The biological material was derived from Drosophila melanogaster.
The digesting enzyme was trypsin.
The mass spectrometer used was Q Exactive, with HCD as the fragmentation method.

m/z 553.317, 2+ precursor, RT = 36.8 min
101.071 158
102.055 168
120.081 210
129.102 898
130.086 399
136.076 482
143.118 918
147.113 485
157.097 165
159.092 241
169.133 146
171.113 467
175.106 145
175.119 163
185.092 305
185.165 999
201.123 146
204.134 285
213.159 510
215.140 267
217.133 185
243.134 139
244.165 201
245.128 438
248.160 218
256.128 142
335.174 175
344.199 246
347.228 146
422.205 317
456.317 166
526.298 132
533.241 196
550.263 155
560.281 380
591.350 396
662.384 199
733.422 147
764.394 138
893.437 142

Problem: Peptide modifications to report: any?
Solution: Modifications to report: none.

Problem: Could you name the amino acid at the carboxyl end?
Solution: Lysine, symbol K.

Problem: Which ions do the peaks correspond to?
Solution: 147.113: y1 +K, 248.160: y2 +T, 347.228: y3 +V, 591.350: y5 +PF, 662.384: y6 +A, 733.422: y7 +A, 171.113: b2 +AV, 129.102: y1-H2O, 130.086: y1-NH3, 143.118: a2, 244.165: a3, 344.199: PFV internal, 120.081: immonium F

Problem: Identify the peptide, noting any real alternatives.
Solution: AVTTAAPFVTK
Probability: 99%
Alternatives: nothing close
Probably co-isolated: VLETIQSMGK/2 at m/z 553.30, with 204.134: y2, 213.159: b2, 335.174: y3, 422.205: y4, 550.263: y5, 764.394: y7, 893.437: y8